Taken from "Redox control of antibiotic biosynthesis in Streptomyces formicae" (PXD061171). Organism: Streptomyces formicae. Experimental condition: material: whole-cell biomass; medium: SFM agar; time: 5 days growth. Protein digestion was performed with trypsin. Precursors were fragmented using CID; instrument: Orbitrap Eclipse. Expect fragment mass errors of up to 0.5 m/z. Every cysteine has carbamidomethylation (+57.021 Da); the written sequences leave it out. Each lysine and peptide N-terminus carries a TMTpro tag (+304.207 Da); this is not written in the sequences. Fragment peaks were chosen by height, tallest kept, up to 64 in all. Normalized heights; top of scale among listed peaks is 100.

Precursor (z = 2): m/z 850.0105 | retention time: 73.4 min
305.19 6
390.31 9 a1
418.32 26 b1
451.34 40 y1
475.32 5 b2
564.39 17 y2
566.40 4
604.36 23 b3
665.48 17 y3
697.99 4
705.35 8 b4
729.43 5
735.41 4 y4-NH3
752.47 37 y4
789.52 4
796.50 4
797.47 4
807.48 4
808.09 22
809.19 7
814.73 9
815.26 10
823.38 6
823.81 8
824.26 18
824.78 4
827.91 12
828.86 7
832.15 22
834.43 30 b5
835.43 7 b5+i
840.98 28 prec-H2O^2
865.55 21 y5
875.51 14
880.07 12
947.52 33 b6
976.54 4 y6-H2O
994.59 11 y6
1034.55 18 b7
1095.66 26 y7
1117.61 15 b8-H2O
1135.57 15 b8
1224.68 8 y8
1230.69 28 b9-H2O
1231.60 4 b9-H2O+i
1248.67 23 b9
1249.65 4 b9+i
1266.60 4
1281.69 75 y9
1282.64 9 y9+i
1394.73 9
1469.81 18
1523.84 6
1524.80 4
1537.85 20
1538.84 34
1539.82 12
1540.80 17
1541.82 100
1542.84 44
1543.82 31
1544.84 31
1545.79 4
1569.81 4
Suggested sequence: IGETELSTLK
Match confidence: 99%
Alternative assignments: -
Mods: only the fixed ones | Formula: C63[13C]14H133N13[15N]4O24 | Monoisotopic mass: 1698.0060 Da | Mass error: +0.2 ppm | Intensity explained: 51% | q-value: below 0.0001 | Neutral mass: 1698.006 Da